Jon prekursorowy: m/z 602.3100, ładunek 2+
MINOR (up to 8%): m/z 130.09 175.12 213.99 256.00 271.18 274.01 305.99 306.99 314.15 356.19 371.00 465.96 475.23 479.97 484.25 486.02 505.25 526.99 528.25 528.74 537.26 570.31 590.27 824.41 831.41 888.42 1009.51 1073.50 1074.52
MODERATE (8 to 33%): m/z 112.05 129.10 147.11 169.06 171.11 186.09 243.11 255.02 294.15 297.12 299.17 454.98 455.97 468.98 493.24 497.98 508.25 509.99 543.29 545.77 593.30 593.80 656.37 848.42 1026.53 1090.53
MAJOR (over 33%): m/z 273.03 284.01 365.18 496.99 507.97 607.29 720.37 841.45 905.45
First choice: IGQGQLNQAM[Oxidation]K (prob. 99%)
Mods: oxidation on M10 | Elemental formula: C49H86N16O17S | Explained intensity: 60% | Backbone bonds with an ion: 10 of 10 | Order taken from the database: none
Annotation: 129.10 is y1-H2O | 130.09 is y1-NH3 | 147.11 is y1 | 171.11 is b2 | 186.09 is int GQ | 243.11 is int NQ | 271.18 is a3 | 294.15 is y2 | 299.17 is b3 | 314.15 is int QGQ | 356.19 is b4 | 365.18 is y3 | 475.23 is y4-H2O | 484.25 is b5 | 493.24 is y4 | 537.26 is y10-NH3²⁺ | 543.29 is y5-CH4SO | 545.77 is y10²⁺ | 570.31 is p-CH4SO²⁺ | 590.27 is y5-NH3 | 593.30 is p-H2O²⁺ | 593.80 is p-NH3²⁺ | 607.29 is y5 | 656.37 is y6-CH4SO | 720.37 is y6 | 831.41 is y7-NH3 | 841.45 is y8-CH4SO | 848.42 is y7 | 888.42 is y8-NH3 | 905.45 is y8 | 1026.53 is y10-CH4SO | 1073.50 is y10-NH3 | 1090.53 is y10

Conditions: Derived from Homo sapiens. The fragmentation method was HCD.